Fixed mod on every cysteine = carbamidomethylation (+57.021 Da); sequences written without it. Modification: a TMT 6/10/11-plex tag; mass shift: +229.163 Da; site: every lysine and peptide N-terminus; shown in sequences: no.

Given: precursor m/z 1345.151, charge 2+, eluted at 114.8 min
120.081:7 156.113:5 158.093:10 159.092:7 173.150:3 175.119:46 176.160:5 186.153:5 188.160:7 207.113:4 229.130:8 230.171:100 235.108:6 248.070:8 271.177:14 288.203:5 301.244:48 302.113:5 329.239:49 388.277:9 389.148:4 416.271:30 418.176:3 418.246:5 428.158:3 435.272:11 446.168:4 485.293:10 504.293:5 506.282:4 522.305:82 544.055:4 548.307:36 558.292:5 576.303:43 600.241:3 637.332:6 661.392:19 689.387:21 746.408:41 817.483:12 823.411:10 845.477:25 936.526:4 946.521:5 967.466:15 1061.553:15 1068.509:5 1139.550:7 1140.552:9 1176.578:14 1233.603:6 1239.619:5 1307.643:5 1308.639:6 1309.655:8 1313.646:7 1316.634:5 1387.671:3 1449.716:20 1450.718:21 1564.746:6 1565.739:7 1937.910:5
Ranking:
1) VSCLGVTDDGM[+15.9949]AVATGSWDSFLR	0.99
Monoisotopic mass: 2688.2726 Da
Bonds covered: 20 of 22
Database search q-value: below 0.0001
Protein: Guanine nucleotide-binding protein subunit beta-4 (Gnb4, P29387)
Position in protein: 315-337
Order not fixed by the main ion series: A12-V13, G16-S17
Annotation: imm(F) = 120.081, y1-NH3 = 158.093, imm(W) = 159.092, y1 = 175.119, int SF-CO = 207.113, whole tag = 230.171, int SF = 235.108, int SC = 248.070, y2-NH3 = 271.177, y2 = 288.203, a1 = 301.244, int WD = 302.113, b1 = 329.239, a2 = 388.277, int SWD = 389.148, b2 = 416.271, int SCLG = 418.176, y3-NH3 = 418.246, y3 = 435.272, int GSWD = 446.168, y4-H2O = 504.293, y4 = 522.305, a3 = 548.307, b3-H2O = 558.292, b3 = 576.303, y5 = 637.332, a4 = 661.392, b4 = 689.387, b5 = 746.408, a6 = 817.483, y6 = 823.411, b6 = 845.477, b7 = 946.521, y8 = 967.466, b8 = 1061.553, y9 = 1068.509, y10 = 1139.550, y10 iso1 = 1140.552, b9 = 1176.578, b10 = 1233.603, y12 = 1309.655, b11-CH4SO = 1316.634, b12-CH4SO = 1387.671, y14-CH4SO = 1449.716, y14-CH4SO iso1 = 1450.718, y15-CH4SO = 1564.746, y15-CH4SO iso1 = 1565.739

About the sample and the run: Organism: Mus musculus. Conditions of this sample: material: spinal cord, Triton X-100 insoluble fraction; extract: 0.5% Triton X-100 insoluble fraction. Protease: trypsin. The instrument in this experiment was Orbitrap Fusion Lumos.